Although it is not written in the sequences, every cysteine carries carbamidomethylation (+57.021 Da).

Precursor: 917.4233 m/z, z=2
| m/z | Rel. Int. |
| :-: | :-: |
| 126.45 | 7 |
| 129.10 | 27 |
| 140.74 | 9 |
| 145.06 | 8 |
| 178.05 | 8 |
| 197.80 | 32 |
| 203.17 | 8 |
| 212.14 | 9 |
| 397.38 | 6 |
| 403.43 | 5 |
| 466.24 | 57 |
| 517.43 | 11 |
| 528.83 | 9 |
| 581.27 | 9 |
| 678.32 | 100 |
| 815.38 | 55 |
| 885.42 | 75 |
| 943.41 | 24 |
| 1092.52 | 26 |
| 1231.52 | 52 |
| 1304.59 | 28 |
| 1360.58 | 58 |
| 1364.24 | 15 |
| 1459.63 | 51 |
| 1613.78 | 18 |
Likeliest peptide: KM(ox)VVECQQHPDYQR
Probability correct: 0.99
PTMs: oxidation on M2; Formula: C76H120N24O25S2; Theoretical neutral mass: 1832.8298 Da; Error: +1.2 ppm; Bond coverage: 7 of 13; Protein match: DNA ligase (SMACR_00082, A0A8S8ZKB7); Residues: 321-334; Taxon: Sordaria macrospora; Observed mass: 1832.832 Da; Residues whose order the peaks leave open: K1-V3, C6-Q8, Y12-R14
Fragment matches: 212.14 -> b2-CH4SO; 466.24 -> y3; 581.27 -> y4; 678.32 -> y5; 815.38 -> y6; 885.42 -> precursor-CH4SO++; 1092.52 -> b9-CH4SO; 1231.52 -> y9; 1360.58 -> y10; 1459.63 -> y11

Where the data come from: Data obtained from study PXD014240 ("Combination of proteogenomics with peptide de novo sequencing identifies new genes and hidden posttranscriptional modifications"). Origin (species): Sordaria macrospora. Experimental condition: strain: R19027 (wild type); genotype: wild type; genome: PRJNA391581; material: mycelium; time: 7 days; medium: BMM liquid medium; method: trypsin digestion, pH 8. Enzyme: trypsin.